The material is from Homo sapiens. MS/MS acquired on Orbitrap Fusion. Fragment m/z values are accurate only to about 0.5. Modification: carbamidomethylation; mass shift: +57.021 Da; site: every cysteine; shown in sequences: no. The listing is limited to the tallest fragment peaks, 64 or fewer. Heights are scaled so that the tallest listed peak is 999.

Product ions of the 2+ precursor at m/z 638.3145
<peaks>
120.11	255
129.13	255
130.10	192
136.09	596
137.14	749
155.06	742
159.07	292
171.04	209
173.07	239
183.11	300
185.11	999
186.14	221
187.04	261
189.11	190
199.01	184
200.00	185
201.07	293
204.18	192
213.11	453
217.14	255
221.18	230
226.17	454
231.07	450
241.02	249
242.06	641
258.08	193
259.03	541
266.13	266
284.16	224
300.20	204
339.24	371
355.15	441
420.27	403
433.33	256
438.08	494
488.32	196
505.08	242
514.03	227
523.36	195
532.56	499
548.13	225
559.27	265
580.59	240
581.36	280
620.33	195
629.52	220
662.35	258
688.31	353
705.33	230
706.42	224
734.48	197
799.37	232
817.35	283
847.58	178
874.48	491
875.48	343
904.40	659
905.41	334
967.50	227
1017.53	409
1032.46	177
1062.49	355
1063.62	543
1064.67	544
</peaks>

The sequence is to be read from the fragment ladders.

The precursor m/z of 638.3145 at charge 2+ translates to a neutral mass of 1274.614 Da.

The y ions, taken from the C-terminus, build up from water plus a proton (19.018):
y? 155.06: +136.04 = a gap that this step does not resolve
y? 226.17: +71.11 = A
y? 339.24: +113.07 = L/I
y? 559.27: +220.03 = a gap consistent with G + Y
y? 688.31: +129.04 = E
y? 817.35: +129.04 = E
y? 904.40: +87.05 = S
y? 1017.53: +113.13 = L/I
From the final y ion to the full peptide (MH+): 258.09 = a gap consistent with E + E

Together the steps give {258.09}LSEE{220.03}LA{136.04}, with each open stretch written as its mass. I and L are not distinguished.

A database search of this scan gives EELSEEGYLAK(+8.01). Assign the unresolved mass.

EE weighs 258.085, for the gap of 258.09.
GY weighs 220.085, for the gap of 220.03.
K(+8.01) weighs 136.109, for the gap of 136.04.
Its calculated mass is 1274.612 Da, and the precursor gives 1274.614.

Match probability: 99%
Identified fragments:
immonium Y 136.09
y1-H2O 137.14
y1 155.06
y2 226.17
a2 231.07
b2-H2O 241.02
b2 259.03
y3 339.24
y5 559.27
prec-H2O++ 629.52
y6 688.31
y7-H2O 799.37
y7 817.35
y8 904.40
y8 iso1 905.41
y9 1017.53
b9-H2O 1032.46